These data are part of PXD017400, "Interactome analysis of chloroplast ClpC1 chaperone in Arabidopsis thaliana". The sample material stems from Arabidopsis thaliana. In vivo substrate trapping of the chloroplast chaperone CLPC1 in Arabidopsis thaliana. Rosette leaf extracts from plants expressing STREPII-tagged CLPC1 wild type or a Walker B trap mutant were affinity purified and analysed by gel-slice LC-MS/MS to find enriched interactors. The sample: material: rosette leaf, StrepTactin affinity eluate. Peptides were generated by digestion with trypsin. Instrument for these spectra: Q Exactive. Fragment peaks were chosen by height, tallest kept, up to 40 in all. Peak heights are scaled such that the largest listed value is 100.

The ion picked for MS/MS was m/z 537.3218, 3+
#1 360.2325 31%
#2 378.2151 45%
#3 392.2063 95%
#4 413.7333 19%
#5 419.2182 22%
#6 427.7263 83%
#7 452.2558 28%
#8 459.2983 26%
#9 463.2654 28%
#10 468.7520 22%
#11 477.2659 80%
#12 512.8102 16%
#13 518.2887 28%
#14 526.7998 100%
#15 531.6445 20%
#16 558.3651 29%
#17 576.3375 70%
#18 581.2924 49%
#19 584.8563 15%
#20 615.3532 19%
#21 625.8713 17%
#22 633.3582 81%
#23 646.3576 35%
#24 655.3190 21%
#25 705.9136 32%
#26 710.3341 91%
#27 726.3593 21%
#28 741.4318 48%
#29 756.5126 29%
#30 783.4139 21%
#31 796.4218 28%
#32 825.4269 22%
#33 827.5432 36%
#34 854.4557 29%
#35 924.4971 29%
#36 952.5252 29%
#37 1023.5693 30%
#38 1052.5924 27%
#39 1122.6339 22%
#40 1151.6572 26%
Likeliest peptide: KALEFGHAVVVVVNK
P(correct): 0.99
Precursor error: +5.2 ppm; Bond coverage: 10 of 14; Order not shown by the fragments: L3-E4, F5-G6, V13-K15
Peak identities:
b10++ 526.7998
b7++ 392.2063
b8++ 427.7263
b9++ 477.2659
b11++ 576.3375
y14++ 741.4318
y8 827.5432
b6 646.3576
y13++ 705.9136
y3 360.2325
y5 558.3651
b8 854.4557
y7 756.5126
b10-NH3++ 518.2887
b10 1052.5924
y4 459.2983
b11 1151.6572
b9-NH3++ 468.7520
b8-NH3++ 419.2182
b7 783.4139
precursor-NH3+++ 531.6445
b12++ 625.8713
y11++ 584.8563